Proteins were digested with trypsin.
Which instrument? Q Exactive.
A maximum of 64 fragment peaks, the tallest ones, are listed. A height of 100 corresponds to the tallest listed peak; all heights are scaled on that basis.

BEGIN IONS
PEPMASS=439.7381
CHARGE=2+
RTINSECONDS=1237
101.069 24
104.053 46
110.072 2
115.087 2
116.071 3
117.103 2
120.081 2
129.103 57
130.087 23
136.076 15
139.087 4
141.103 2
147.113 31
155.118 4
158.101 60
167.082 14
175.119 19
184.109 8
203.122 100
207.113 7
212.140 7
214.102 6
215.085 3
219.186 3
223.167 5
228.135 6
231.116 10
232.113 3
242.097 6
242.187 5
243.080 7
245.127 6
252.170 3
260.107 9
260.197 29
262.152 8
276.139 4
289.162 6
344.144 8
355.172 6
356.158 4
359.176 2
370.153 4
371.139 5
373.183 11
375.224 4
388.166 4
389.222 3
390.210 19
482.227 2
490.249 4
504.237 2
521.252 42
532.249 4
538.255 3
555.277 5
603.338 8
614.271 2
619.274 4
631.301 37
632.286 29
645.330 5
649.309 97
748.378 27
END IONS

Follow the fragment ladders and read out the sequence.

The neutral mass of the precursor (m/z 439.7381, 2+) is 877.462 Da.

y series read C-terminus first; origin at water plus a proton (19.018):
y1 147.113: +128.095 = K
y2 260.197: +113.084 = L/I
y3 375.224: +115.027 = D
y4 490.249: +115.025 = D
y5 603.338: +113.089 = L/I
Subtract the last y ion from the whole peptide (MH+): 275.13 = tentatively F + Q, or K + M(+15.99), order unknown

b-ion ladder, read starting at the N-terminus, from a single proton (1.007):
b2 276.139: +275.132 = tentatively F + Q, or K + M(+15.99), order unknown
b3 389.222: +113.083 = L/I
b5 619.274: +230.052 = tentatively D + D
(MH+ - H2O) less the final b ion: 241.18 = tentatively K + L/I, order unknown

Together the steps give {275.132}LDDLK, with each open stretch written as its mass. L is written for L/I.

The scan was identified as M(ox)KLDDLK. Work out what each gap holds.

M(ox)K accounts for the 275.132 gap (calc. 275.130).
Whole peptide: calculated 877.458 Da, measured 877.462.

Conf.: 99%
Ion assignments:
147.113: y1+
260.197: y2+
375.224: y3+
490.249: y4+
603.338: y5+
276.139: b2+
389.222: b3+
619.274: b5+
129.103: y1-H2O+
130.087: y1-NH3+
242.187: y2-H2O+
212.140: b2-CH4SO+
555.277: b5-CH4SO+
104.053: imm(M)
Probably mixed in: MVQMQSR (2+, m/z 440.21): y1+ 175.119, b2+ 231.116, y2+ 262.152, b3+ 359.176, y3+ 390.210, y4+ 521.252, y5+ 649.309, y6+ 748.378